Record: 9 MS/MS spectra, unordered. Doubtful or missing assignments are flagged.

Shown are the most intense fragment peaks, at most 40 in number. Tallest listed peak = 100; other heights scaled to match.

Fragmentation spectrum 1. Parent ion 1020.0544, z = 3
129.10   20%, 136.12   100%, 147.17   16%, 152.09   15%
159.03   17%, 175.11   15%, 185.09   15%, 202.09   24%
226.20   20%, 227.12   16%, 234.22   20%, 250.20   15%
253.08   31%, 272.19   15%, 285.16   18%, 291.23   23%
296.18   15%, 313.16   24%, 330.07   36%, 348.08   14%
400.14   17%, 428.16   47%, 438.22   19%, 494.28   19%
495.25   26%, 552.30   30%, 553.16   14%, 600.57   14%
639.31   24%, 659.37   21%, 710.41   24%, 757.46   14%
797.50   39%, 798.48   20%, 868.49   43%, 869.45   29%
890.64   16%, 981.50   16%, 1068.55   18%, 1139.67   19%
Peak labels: nothing assigned
Possible sequences: unknown
Precursor neutral mass: 3057.141 Da

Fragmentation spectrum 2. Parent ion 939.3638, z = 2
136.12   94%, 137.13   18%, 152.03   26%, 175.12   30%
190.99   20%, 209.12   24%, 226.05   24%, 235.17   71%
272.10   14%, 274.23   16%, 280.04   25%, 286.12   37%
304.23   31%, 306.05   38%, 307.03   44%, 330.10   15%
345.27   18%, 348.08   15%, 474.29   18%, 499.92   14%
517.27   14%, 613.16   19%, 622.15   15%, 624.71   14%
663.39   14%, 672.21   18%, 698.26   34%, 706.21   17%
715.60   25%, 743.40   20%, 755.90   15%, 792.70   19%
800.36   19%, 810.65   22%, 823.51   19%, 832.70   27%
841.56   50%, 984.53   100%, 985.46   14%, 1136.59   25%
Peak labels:
* 175.12 = y(1) +R
* 345.27 = y(3) +VA
* 474.29 = y(4) +E
* 743.40 = y(7) +PGD
* 800.36 = y(8) +G
* 984.53 = y(10) +PS
* 235.17 = b(2) +HP
* 304.23 = b(3)-98
* 985.46 = y(10) M+1
Possible sequences:
1. HPS[Phospho]HSTS[Phospho]PSGPGDEVAR (confidence 45%)
2. HPSHS[Phospho]TS[Phospho]PSGPGDEVAR (confidence 15%)
3. HPS[Phospho]HS[Phospho]TSPSGPGDEVAR (confidence 15%)
4. HPSHST[Phospho]S[Phospho]PSGPGDEVAR (confidence 10%)
These differ only in where the modification sits.
Precursor neutral mass: 1876.713 Da

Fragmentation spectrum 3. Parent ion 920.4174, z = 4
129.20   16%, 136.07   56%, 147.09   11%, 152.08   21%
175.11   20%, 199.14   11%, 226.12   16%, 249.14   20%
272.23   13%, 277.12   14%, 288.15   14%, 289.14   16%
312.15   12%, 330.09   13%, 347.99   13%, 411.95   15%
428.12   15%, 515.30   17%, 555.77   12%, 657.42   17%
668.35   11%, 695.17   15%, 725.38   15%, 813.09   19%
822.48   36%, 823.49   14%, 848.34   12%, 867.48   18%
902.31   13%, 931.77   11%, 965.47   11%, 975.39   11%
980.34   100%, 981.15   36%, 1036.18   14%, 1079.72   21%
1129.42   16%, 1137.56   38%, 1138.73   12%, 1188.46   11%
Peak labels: nothing assigned
Possible sequences: no confident match
Precursor neutral mass: 3677.640 Da

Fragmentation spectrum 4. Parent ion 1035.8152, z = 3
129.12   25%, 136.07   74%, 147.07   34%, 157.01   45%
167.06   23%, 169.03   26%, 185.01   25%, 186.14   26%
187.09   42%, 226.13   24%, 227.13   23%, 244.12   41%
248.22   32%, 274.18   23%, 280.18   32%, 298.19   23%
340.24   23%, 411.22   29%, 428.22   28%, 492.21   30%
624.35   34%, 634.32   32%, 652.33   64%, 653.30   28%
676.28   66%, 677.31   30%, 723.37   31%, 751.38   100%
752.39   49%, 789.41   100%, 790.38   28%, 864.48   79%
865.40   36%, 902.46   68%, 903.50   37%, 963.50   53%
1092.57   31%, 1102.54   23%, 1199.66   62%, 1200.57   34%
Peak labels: nothing assigned
Possible sequences: no reliable match
Precursor neutral mass: 3104.424 Da

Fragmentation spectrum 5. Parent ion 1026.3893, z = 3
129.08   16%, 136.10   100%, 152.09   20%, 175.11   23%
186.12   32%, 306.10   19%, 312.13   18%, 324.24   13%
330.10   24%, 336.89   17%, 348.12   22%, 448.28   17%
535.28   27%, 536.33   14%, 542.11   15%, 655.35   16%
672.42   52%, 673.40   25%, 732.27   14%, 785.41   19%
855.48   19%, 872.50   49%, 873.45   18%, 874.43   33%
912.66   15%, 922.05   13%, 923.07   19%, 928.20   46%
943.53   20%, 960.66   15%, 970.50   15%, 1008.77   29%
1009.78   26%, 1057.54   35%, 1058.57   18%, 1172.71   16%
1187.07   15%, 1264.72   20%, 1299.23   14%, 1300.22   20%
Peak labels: nothing assigned
Possible sequences: none found
Precursor neutral mass: 3076.146 Da

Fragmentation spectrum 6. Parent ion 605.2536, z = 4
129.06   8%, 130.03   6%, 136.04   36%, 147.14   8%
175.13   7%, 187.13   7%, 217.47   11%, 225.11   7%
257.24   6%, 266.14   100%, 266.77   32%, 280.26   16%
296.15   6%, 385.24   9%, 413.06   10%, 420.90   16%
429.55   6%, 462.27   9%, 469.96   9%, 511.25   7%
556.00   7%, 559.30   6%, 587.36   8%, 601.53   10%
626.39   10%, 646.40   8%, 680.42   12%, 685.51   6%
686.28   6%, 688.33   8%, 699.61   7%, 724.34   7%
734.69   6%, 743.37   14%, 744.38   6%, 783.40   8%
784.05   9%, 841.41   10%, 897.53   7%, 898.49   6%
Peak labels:
* 147.14 = y(1) +K
* 680.42 = y(6)
* 783.40 = y(13)^2
* 225.11 = b(2) +HS
* 296.15 = b(3) +A
* 129.06 = y(1)-18
* 601.53 = y(11)-98^2
* 559.30 = b(6)-98
* 280.26 = b(6)-98^2
* 511.25 = b(10)-98^2
Possible sequences:
1. HSAPS[Phospho]PPVS[Phospho]VGS[Phospho]EEHPHSVLK (confidence 75%)
2. HSAPS[Phospho]PPVS[Phospho]VGSEEHPHS[Phospho]VLK (confidence 15%)
These differ only in where the modification sits.
Precursor neutral mass: 2416.985 Da

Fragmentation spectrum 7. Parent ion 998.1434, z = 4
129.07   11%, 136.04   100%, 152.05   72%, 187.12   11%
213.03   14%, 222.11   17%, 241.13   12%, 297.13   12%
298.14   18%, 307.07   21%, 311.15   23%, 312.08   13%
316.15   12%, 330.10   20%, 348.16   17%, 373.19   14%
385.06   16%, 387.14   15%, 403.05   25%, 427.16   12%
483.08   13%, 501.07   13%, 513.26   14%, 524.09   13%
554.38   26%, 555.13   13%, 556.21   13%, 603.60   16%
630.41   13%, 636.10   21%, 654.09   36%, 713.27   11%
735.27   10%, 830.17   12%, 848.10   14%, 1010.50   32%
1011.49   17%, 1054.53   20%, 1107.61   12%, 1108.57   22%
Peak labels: nothing assigned
Possible sequences: unknown
Precursor neutral mass: 3988.544 Da

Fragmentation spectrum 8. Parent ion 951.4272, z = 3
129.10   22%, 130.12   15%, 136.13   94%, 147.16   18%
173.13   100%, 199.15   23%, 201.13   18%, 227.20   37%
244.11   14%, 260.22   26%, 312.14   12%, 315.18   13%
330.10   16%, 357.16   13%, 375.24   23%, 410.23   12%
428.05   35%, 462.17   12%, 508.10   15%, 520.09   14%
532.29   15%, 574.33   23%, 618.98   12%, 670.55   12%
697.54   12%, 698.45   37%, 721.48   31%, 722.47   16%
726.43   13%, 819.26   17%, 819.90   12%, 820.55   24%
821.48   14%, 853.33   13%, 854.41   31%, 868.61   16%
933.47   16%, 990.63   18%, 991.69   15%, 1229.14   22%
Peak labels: nothing assigned
Possible sequences: no reliable match
Precursor neutral mass: 2851.260 Da

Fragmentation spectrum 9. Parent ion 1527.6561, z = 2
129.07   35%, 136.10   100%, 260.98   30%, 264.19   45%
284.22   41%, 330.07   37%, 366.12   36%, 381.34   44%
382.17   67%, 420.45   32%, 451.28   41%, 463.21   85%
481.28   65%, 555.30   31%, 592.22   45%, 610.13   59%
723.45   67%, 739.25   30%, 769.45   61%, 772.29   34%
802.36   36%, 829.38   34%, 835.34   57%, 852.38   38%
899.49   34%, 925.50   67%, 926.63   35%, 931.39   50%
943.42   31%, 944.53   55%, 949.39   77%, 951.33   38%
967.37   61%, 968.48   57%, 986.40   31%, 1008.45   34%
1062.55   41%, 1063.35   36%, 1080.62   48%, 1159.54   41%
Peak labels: nothing assigned
Possible sequences: unidentified
Precursor neutral mass: 3053.298 Da

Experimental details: The material is from Mus musculus. Instrument for these spectra: Orbitrap Fusion Lumos. Low-resolution MS/MS; allow 0.5 m/z on fragment masses.